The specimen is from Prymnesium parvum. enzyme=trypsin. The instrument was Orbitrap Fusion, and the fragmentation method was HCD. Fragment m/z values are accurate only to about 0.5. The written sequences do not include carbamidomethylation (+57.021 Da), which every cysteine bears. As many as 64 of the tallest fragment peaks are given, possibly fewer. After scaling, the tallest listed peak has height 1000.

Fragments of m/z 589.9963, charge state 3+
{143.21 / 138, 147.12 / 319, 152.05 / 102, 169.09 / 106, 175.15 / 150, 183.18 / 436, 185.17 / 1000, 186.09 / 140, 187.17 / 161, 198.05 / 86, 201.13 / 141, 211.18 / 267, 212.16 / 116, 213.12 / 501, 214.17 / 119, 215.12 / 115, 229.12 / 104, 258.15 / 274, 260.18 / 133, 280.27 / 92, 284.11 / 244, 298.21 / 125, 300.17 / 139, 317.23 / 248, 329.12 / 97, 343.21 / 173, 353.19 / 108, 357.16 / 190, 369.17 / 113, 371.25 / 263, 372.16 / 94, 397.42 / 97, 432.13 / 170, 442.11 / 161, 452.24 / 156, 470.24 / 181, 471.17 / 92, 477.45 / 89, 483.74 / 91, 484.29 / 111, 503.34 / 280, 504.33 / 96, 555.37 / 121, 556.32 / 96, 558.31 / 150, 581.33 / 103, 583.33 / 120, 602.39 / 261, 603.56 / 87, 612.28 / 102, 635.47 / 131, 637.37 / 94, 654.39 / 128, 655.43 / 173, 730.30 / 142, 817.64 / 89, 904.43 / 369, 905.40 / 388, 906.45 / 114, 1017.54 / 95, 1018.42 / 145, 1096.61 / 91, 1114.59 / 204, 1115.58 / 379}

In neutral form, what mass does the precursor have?
Mass (neutral) 1766.967 Da, computed as (m/z − 1.00728) × 3.

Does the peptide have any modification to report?
The answer is no.

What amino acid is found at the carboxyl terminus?
Lysine [K].

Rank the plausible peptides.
{"LVAADIAPLSSQVADGLK": 0.99}

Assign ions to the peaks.
147.12 is y1 | 260.18 is y2 | 317.23 is y3 | 432.13 is y4 | 503.34 is y5 | 602.39 is y6 | 730.30 is y7 | 904.43 is y9 | 1017.54 is y10 | 1114.59 is y11 | 558.31 is y11(2+) | 213.12 is b2 | 284.11 is b3 | 470.24 is b5 | 583.33 is b6 | 654.39 is b7 | 300.17 is y3-NH3 | 452.24 is b5-H2O | 185.17 is a2 | 555.37 is a6 | 504.33 is y5 13C | 603.56 is y6 13C

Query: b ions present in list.
b2, b3, b5, b6 and b7.

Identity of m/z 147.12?
m/z 147.12 is due to y1, that is, the last residue (K), charge 1+.